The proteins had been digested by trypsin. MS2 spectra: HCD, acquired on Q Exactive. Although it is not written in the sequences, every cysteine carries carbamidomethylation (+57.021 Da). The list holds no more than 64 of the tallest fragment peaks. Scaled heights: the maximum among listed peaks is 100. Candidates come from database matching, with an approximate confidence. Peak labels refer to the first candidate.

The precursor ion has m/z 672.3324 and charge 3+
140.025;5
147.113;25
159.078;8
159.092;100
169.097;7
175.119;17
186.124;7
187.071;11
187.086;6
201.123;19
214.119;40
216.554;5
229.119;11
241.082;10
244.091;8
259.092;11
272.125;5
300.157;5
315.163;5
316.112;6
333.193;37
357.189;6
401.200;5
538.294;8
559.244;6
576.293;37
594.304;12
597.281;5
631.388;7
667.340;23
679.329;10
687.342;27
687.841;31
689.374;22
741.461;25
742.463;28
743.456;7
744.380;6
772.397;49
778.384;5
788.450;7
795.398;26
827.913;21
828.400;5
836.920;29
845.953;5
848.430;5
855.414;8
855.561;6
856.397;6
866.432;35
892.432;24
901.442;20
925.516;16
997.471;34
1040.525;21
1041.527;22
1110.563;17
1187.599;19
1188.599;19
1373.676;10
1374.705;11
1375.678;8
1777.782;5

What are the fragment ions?
  147.113 y1
  159.078 int(EG-CO)
  159.092 imm W
  186.124 a3
  187.071 int(EG)
  201.123 int(VE-CO)
  214.119 b3
  229.119 int(VE)
  241.082 int(EE-H2O)
  259.092 int(EE)
  300.157 int(EGL)
  316.112 int(EEG)
  333.193 y2
  576.293 y4
  594.304 y9++
  687.342 y10++
  687.841 y10++ M+1
  689.374 y5
  772.397 y12++
  788.450 y6
  827.913 y13-H2O++
  828.400 b8
  836.920 y13++
  892.432 y14-H2O++
  901.442 y14++
  925.516 y7
  1040.525 y8
  1041.527 y8 M+1
  1187.599 y9
  1188.599 y9 M+1
  1373.676 y10

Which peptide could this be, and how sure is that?
GGVEEGLWFDHVLGWWK, probability 99%

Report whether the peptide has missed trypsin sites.
None present.

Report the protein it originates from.
Sulfotransferase domain-containing protein (NEMVEDRAFT_v1g106239, A7S681), residues 150 to 166.

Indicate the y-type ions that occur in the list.
y1, y2, y4, y5, y6, y7, y8, y9, y10, y12, y13 and y14.